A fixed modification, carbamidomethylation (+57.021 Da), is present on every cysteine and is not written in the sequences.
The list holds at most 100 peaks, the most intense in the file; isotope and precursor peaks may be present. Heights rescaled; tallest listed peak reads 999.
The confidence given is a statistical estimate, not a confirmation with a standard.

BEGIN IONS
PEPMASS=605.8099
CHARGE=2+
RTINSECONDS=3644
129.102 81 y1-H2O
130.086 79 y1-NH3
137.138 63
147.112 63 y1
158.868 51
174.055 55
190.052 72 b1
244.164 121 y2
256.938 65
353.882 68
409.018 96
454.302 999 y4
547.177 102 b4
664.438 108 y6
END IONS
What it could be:
1. (+42.01)-M(+15.99)DQNPIPLPK - very high
Modified residues: acetylation on the N-terminus and oxidation on M1
Chemical formula: C53H87N13O17S
Theoretical neutral mass: 1209.6064 Da
Precursor error: -0.9 ppm
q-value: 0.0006
Measured neutral mass: 1209.605 Da
Order not fixed by the main ion series: D2-N4, P5-I6, P7-L8

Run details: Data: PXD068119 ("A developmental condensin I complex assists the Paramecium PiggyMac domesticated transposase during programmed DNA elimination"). Source species: Paramecium tetraurelia. Enzymatic digestion was performed using trypsin. The spectra were recorded on timsTOF Pro 2.